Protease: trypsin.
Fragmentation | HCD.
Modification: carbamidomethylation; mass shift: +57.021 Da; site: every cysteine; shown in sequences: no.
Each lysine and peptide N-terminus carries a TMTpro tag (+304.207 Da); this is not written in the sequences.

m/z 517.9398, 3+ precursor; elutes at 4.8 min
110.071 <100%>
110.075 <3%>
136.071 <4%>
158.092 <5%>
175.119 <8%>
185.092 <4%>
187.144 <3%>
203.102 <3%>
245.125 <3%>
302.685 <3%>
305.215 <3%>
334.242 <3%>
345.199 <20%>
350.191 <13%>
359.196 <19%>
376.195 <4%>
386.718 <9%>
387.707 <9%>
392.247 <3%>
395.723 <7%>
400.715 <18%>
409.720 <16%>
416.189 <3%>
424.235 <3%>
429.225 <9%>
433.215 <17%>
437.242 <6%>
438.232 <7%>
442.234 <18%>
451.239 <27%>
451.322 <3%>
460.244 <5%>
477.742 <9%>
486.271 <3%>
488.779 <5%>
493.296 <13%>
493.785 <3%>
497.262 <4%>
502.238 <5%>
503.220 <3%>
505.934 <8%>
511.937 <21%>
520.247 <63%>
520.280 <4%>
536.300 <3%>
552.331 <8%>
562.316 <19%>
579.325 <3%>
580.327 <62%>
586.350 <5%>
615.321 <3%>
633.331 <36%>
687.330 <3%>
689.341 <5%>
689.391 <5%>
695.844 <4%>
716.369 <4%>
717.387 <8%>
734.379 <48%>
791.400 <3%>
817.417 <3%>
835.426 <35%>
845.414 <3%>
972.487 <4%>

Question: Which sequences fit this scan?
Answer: {"STSHTTISGGGSR": 0.99}

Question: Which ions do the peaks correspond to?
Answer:
  175.119 y1
  376.195 y4
  433.215 y5
  520.247 y6
  633.331 y7
  734.379 y8
  835.426 y9
  972.487 y10
  392.247 b1
  493.296 b2
  580.327 b3
  717.387 b4
  359.196 b4^2
  409.720 b5^2
  460.244 b6^2
  158.092 y1-NH3
  245.125 y2-NH3
  416.189 y5-NH3
  502.238 y6-H2O
  503.220 y6-NH3
  615.321 y7-H2O
  716.369 y8-H2O
  817.417 y9-H2O
  477.742 y10-H2O^2
  562.316 b3-H2O
  350.191 b4-H2O^2
  400.715 b5-H2O^2
  451.239 b6-H2O^2
  552.331 a3
  689.391 a4
  511.937 precursor-H2O^3
  185.092 int TT-H2O
  203.102 int TT
  110.071 immonium H
  305.215 tag ion

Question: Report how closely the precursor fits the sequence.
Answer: Calculation gives m/z 517.9397, hence an error of +0.1 ppm.

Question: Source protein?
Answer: Keratin, type II cytoskeletal 1 (KRT1, P04264, Homo sapiens), residues 506 to 518.

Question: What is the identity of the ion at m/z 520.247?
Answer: The peak at m/z 520.247 comes from y6, that is, the last 6 residues (SGGGSR), charge 1+.